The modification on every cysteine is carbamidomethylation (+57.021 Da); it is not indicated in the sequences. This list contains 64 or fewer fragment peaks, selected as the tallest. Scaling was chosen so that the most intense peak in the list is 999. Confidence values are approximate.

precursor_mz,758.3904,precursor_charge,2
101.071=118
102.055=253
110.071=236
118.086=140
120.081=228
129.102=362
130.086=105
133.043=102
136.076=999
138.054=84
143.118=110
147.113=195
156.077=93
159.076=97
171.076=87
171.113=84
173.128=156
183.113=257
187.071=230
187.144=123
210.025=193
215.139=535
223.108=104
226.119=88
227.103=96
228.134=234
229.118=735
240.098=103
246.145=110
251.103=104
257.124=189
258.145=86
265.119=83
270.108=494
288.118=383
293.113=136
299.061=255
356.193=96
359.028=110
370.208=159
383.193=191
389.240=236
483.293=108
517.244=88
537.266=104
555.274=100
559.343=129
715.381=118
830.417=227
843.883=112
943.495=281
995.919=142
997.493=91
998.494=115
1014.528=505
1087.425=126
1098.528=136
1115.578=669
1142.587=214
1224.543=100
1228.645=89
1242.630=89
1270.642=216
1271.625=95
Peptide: DATLTALDRGQQQV [99%]
Molecular formula: C62H106N20O24
Monoisotopic mass: 1514.7689 Da
Error: -1.7 ppm
Backbone bonds with an ion: 10 of 13
Species: Homo sapiens
Neutral mass: 1514.766 Da
Peptide ends: one end was not made by the enzyme
Stretches of unproven order: D1-A2, T5-A6, R9-G10
Fragment annotation: 118.086 is y1 | 246.145 is y2 | 715.381 is y6 | 830.417 is y7 | 943.495 is y8 | 1115.578 is y10 | 1228.645 is y11 | 187.071 is b2 | 288.118 is b3 | 1014.528 is b10 | 1142.587 is b11 | 1270.642 is b12 | 228.134 is y2-H2O | 229.118 is y2-NH3 | 356.193 is y3-H2O | 270.108 is b3-H2O | 383.193 is b4-H2O | 555.274 is b6-H2O | 997.493 is b10-NH3 | 159.076 is a2 | 101.071 is immonium Q

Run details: Source organism: Homo sapiens. Conditions of this sample: material: brain; extract: sarkosyl-insoluble fraction; method: label-free LC-MS/MS, Q Exactive Plus. Digestion: trypsin. The technique used to fragment the peptides was HCD.